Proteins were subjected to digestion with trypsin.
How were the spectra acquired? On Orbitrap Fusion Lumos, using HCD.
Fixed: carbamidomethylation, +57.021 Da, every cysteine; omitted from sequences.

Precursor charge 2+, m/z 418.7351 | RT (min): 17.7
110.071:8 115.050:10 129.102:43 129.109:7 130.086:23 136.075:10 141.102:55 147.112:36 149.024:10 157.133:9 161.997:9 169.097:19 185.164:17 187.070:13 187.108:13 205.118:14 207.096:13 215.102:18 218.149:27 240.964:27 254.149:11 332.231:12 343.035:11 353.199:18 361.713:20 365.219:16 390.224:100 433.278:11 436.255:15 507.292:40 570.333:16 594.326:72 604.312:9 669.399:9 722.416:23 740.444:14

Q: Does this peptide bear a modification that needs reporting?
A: Yes. To be listed: a diglycine remnant of ubiquitin on K1.

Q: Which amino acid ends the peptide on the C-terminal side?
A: K = lysine.

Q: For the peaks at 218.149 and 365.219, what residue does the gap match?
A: Gap 147.070: phenylalanine (F), residue mass 147.068.

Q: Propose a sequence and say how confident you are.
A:
1. K(gg)SAAFAK (prob. 0.99)

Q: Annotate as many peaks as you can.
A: 129.10 = y1-18, 130.09 = y1-17, 147.11 = y1, 218.15 = y2, 254.15 = y5^2, 365.22 = y3, 436.26 = y4, 507.29 = y5, 594.33 = y6